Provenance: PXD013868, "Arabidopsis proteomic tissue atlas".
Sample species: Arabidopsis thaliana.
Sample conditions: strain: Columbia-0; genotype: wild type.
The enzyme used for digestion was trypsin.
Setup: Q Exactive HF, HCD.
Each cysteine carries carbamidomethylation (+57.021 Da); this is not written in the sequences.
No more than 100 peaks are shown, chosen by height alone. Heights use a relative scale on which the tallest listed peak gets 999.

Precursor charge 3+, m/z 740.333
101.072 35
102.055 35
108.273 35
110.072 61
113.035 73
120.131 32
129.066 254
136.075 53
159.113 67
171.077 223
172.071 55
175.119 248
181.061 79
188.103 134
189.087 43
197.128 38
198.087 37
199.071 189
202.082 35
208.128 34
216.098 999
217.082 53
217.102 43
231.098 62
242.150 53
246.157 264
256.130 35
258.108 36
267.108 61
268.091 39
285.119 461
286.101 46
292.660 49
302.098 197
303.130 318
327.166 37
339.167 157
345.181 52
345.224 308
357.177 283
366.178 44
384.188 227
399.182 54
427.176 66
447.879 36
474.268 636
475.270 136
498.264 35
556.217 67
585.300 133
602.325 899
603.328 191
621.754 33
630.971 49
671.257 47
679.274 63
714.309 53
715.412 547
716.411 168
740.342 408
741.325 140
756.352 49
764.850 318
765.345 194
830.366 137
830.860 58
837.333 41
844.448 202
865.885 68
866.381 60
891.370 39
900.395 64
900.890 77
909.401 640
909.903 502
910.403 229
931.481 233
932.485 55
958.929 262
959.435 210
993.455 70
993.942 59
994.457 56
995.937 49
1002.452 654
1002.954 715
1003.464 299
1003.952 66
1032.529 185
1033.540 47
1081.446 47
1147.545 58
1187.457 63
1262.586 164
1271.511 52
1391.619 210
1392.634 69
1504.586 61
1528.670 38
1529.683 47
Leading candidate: TNSVSAMHEDDTSELQEVAR
Reliability: confident, 99%
Runners-up: nothing close
Modifications: none | Chemical formula: C88H143N27O38S | Monoisotopic mass: 2217.9808 Da | Backbone bonds with an ion: 18 of 19
Ion assignments: [(101.07, "Q immonium"), (102.06, "E immonium"), (110.07, "H immonium"), (171.08, "int. TS-H2O"), (175.12, "y1"), (188.10, "a2"), (189.09, "int. TS"), (198.09, "b2-H2O"), (199.07, "b2-NH3"), (202.08, "int. NS"), (216.10, "b2"), (217.08, "int. DT"), (217.10, "b2 isotope"), (242.15, "int. LQ"), (246.16, "y2"), (258.11, "int. QE"), (267.11, "int. HE"), (285.12, "b3-H2O"), (286.10, "b3-NH3"), (292.66, "y5-H2O++"), (303.13, "b3"), (339.17, "int. QEV-H2O"), (345.22, "y3"), (357.18, "int. QEV"), (384.19, "b4-H2O"), (427.18, "int. SAMH"), (474.27, "y4"), (475.27, "y4 isotope"), (585.30, "y5-NH3"), (602.33, "y5"), (603.33, "y5 isotope"), (679.27, "b13-H2O++"), (715.41, "y6"), (716.41, "y6 isotope"), (764.85, "y13++"), (765.35, "y13++ isotope"), (830.37, "y14++"), (844.45, "y7"), (865.89, "y15++"), (866.38, "y15++ isotope"), (900.40, "y16-H2O++"), (900.89, "y16-NH3++"), (909.40, "y16++"), (909.90, "y16++ isotope"), (910.40, "y16++ 2nd isotope"), (931.48, "y8"), (932.49, "y8 isotope"), (958.93, "y17++"), (959.44, "y17++ isotope"), (993.46, "y18-H2O++"), (993.94, "y18-NH3++"), (1002.45, "y18++"), (1002.95, "y18++ isotope"), (1003.46, "y18++ 2nd isotope"), (1032.53, "y9"), (1033.54, "y9 isotope"), (1147.55, "y10"), (1187.46, "b11"), (1262.59, "y11"), (1391.62, "y12"), (1392.63, "y12 isotope"), (1504.59, "b14"), (1528.67, "y13"), (1529.68, "y13 isotope")]